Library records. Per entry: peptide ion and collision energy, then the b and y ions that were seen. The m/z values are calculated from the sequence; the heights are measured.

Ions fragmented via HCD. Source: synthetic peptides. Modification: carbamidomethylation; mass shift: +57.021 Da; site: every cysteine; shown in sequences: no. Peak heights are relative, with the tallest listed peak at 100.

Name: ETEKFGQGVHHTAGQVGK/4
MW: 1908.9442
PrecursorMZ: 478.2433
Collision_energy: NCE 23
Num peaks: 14
364.197 14 y11³⁺
425.890 7 y13³⁺
467.746 43 y9²⁺
474.913 21 y14³⁺
488.283 21 y5
517.281 7 y10²⁺
517.611 36 y15³⁺
545.791 100 y11²⁺
559.320 14 y6
560.625 43 y16³⁺
594.308 21 y17³⁺
609.821 14 y12²⁺
638.331 14 y13²⁺
711.865 7 y14²⁺

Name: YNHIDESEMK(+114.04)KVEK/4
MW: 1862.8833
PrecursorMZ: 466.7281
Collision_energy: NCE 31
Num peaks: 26
147.113 56 y1
276.155 28 y2
278.114 7 b2
322.145 27 b5²⁺
364.862 4 y8³⁺
373.232 10 y5²⁺
375.224 22 y3
386.667 6 b6²⁺
415.172 62 b3
438.752 55 y6²⁺
503.319 25 y4
528.257 10 b4
529.600 34 y12³⁺
530.252 22 b12³⁺
546.790 85 y8²⁺
567.614 100 y13³⁺
573.267 5 b13³⁺
611.311 30 y9²⁺
643.283 24 b5
668.824 51 y10²⁺
725.366 33 y11²⁺
745.457 23 y5
772.326 12 b6
793.896 7 y12²⁺
859.358 4 b7
876.497 18 y6

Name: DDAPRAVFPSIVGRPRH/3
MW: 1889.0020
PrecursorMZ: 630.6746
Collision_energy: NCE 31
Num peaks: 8
156.077 100 y1
231.061 40 b2
409.231 40 y3
668.386 40 y12²⁺
725.358 40 b7
867.974 20 b16²⁺
872.426 60 b8
1056.511 20 b10